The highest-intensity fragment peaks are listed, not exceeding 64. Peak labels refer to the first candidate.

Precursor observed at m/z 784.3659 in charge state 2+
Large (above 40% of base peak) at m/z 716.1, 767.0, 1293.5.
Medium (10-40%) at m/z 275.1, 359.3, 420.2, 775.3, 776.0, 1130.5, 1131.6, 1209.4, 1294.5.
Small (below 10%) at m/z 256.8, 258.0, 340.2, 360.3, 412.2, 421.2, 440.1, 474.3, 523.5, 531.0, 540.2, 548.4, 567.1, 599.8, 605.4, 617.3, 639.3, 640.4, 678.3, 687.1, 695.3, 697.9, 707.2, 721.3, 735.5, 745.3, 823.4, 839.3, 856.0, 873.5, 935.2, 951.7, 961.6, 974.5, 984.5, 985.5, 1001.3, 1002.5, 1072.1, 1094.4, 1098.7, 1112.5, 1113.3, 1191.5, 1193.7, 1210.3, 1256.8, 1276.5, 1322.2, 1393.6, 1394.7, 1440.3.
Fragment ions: 359.3 (y3), 474.3 (y4), 745.3 (y6), 873.5 (y7), 1001.3 (y8), 1130.5 (y9), 1293.5 (y10), 716.1 (y11^2+), 275.1 (b2), 567.1 (b4), 823.4 (b6), 412.2 (b6^2+), 1094.4 (b8), 1209.4 (b9), 1393.6 (b11), 984.5 (y8-NH3), 1112.5 (y9-H2O), 1276.5 (y10-NH3), 258.0 (b2-NH3), 420.2 (b3-H2O), 775.3 (precursor-H2O^2+), 360.3 (y3 isotope), 1002.5 (y8 isotope), 1131.6 (y9 isotope), 1210.3 (b9 isotope), 1294.5 (y10 isotope), 1394.7 (b11 isotope)
Candidate: HHYEQQQE[+14.0157]DLAR (good)
Modifications: methylation on E8; Formula: C66H98N22O23; Error: -0.2 ppm; Cleavages seen: 9 of 11; Measured neutral mass: 1566.717 Da; Order taken from the database: Q7-E8, L10-A11

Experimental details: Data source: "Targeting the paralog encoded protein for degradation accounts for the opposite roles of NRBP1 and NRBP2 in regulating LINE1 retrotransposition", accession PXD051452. Sample species: Homo sapiens. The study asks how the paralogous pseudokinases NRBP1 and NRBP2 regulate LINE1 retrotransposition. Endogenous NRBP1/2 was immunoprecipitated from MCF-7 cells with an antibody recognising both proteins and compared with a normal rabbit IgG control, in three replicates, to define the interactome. Experimental condition: strain: MCF-7; material: cells; extract: immunoprecipitate, in-gel trypsin digest. Proteins were proteolysed with trypsin. Fragment m/z values are accurate only to about 0.5.